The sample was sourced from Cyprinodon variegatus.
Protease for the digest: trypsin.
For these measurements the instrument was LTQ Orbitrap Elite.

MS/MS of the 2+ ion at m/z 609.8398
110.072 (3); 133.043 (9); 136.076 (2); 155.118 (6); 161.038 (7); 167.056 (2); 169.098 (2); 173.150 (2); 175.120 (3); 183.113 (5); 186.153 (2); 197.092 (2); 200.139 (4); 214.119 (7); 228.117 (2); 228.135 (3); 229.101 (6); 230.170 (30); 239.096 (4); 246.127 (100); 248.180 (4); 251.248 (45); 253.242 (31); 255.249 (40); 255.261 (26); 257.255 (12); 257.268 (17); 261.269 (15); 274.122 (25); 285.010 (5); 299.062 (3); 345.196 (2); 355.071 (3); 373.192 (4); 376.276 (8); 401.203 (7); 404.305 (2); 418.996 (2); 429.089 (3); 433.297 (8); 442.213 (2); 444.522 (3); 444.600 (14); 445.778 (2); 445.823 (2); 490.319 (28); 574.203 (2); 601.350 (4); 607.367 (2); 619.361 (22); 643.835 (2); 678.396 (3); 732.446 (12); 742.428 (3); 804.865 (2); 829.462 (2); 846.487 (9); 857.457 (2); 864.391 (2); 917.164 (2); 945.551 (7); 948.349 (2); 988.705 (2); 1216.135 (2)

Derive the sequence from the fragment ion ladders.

The precursor sits at m/z 609.8398 with charge 2+, so the neutral mass is 1217.665 Da.

The y ladder begins at 19.018 (water plus a proton) and is read from the C-terminus:
y1 376.276: +357.258 = K(+229.16)
y2 433.297: +57.021 = G
y3 490.319: +57.022 = G
y4 619.361: +129.042 = E
y5 732.446: +113.085 = L/I
y6 846.487: +114.041 = N
y7 945.551: +99.064 = V
Subtracting the last y ion from MH+: 273.12 = a gap (could be C(+57.02) + L/I, or S + W, in either order)

The b series goes from the N-terminus, and its starting value is a proton (1.007):
b2 274.122: +273.115 = a gap (could be C(+57.02) + L/I, or S + W, in either order)
b3 373.192: +99.070 = V

Sequence with mass gaps: <273.115>VNLEGGK[TMT6plex]. Leu and Ile weigh the same, so both are written L.

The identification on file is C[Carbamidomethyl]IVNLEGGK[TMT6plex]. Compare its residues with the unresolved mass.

Gap 273.115 -> C[Carbamidomethyl]I (273.115)
Whole peptide: calculated 1217.664 Da, measured 1217.665.

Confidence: 0.99
Interpreted peaks: a2 at 246.13 | intact tag at 230.17 | y3 at 490.32 | b2 at 274.12 | y4 at 619.36 | y5 at 732.45 | a1 at 133.04 | y6 at 846.49 | y1 at 376.28 | y2 at 433.30 | y7 at 945.55 | internal VN at 214.12 | internal NL-CO at 200.14 | b3 at 373.19 | y4-H2O at 601.35 | internal NL at 228.14 | a3 at 345.20 | y6-NH3 at 829.46